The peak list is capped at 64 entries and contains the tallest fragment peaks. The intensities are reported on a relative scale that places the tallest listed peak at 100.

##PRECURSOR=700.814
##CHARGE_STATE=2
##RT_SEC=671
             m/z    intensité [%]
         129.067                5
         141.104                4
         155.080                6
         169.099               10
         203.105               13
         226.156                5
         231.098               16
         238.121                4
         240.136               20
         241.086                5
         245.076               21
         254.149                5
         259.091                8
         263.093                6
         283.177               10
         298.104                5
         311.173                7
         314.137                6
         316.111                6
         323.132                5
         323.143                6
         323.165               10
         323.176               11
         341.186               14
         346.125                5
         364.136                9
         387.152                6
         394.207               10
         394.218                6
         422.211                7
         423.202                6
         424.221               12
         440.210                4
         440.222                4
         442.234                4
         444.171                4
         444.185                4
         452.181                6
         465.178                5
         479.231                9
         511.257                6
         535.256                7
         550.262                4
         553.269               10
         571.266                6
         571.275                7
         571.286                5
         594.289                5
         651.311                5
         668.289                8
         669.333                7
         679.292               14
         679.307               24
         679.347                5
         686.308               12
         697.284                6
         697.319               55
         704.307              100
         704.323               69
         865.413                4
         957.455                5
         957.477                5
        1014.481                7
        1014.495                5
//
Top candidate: GAEEGPGVPAATTED
Certainty: confident
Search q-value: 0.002
From protein: Piezo-type mechanosensitive ion channel component 1 (PIEZO1, Q92508)
Position in protein: 1826-1840
Protein's organism: Homo sapiens
Neutral mass: 1399.613 Da
Residues the ladder does not order: G1-A2, P6-V8, P9-A10, T13-D15
Interpreted peaks: b2+ at 129.067; int. PAA at 240.136; y2-H2O+ at 245.076; int. PGV at 254.149; int. GPGV at 311.173; y3-H2O+ at 346.125; y3+ at 364.136; b4+ at 387.152; int. PAATT at 442.234; b5+ at 444.171; y4+ at 465.178; int. PAATTE at 571.275; b8-H2O+ at 679.307; y7-H2O+ at 686.308; b8+ at 697.319; y7+ at 704.307; b10+ at 865.413; y10+ at 957.455; y11+ at 1014.481

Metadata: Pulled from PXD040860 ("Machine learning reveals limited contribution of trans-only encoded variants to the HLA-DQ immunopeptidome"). Organism: Homo sapiens. Experimental condition: run type: fraction series; strain: IHW09090; material: HLA-homozygous B lymphoblastoid cells; medium: RPMI with 15% fetal bovine serum and sodium pyruvate; extract: HLA-DQ-bound peptides (SPVL3 antibody affinity eluate); fraction: RP-HPLC fraction 16. The workflow contained no protease digestion step. The instrument in this experiment was TripleTOF 5600.